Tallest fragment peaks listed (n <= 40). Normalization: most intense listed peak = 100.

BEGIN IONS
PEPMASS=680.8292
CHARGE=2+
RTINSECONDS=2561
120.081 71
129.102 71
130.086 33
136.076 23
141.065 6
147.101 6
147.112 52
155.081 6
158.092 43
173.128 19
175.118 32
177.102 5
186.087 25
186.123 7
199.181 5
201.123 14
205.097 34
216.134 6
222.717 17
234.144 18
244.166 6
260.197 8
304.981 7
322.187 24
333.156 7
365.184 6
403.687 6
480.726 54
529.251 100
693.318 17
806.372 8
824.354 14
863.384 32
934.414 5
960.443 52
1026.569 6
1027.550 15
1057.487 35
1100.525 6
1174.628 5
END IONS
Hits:
#1 FGVPPGPTNEMSK: near certain, 99%
Formula: C60H93N15O19S
Monoisotopic mass: 1359.6493 Da
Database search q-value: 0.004
Protein match: Ubiquitin-like modifier-activating enzyme 1 Y (Uba1y, P31254)
Precursor neutral mass: 1359.644 Da
Peptide ends: one end was not made by the enzyme
Order not fixed by the main ion series: F1-G2, P7-E10
Fragment assignments: 120.081 = F immonium; 129.102 = y1-18; 130.086 = y1-17; 147.112 = y1; 155.081 = internal-PG; 177.102 = a2; 205.097 = b2; 216.134 = y2-18; 234.144 = y2; 365.184 = y3; 403.687 = y7^2; 480.726 = y9^2; 529.251 = y10^2; 806.372 = y7; 863.384 = y8; 960.443 = y9; 1057.487 = y10

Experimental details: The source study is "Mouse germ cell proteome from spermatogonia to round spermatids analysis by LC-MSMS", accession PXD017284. Sample organism: Mus musculus. The sample: material: male germ cells; fraction: fraction 3. The proteins underwent trypsin digestion. MS instrument: Q Exactive HF | fragmentation: HCD.